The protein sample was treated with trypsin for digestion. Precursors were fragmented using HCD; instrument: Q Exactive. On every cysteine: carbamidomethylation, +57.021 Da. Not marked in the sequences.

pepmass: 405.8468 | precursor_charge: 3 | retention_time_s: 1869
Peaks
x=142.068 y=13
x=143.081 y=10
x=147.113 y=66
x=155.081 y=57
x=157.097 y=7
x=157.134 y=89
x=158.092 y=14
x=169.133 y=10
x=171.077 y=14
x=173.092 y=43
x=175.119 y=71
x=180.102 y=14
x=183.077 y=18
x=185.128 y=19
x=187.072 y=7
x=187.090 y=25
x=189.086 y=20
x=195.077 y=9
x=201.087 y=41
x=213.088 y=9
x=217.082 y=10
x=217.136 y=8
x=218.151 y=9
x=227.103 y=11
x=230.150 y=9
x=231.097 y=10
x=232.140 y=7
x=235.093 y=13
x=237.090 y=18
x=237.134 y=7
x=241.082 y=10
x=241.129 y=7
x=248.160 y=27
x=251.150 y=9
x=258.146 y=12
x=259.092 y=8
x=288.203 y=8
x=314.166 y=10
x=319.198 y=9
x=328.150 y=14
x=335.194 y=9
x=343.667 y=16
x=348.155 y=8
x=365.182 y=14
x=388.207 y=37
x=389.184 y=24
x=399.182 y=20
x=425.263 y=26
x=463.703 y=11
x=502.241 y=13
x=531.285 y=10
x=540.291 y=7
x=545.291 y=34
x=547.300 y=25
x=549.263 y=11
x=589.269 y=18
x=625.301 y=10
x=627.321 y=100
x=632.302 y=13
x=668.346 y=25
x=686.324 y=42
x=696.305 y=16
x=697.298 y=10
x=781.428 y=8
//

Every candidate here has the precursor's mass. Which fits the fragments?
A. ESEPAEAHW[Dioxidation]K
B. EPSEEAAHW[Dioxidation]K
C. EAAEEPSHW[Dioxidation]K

Answer: C (EAAEEPSHW[Dioxidation]K). Count of matched b and y ions: 4 for A, 4 for B and 7 for C.

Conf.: probable
Assigned peaks: 147.11 (y1), 173.09 (a2), 183.08 (b2-H2O), 201.09 (b2), 343.67 (y5^2), 348.16 (y2-NH3), 365.18 (y2), 399.18 (y6-H2O^2), 463.70 (y7-H2O^2), 502.24 (y3), 589.27 (y4), 686.32 (y5)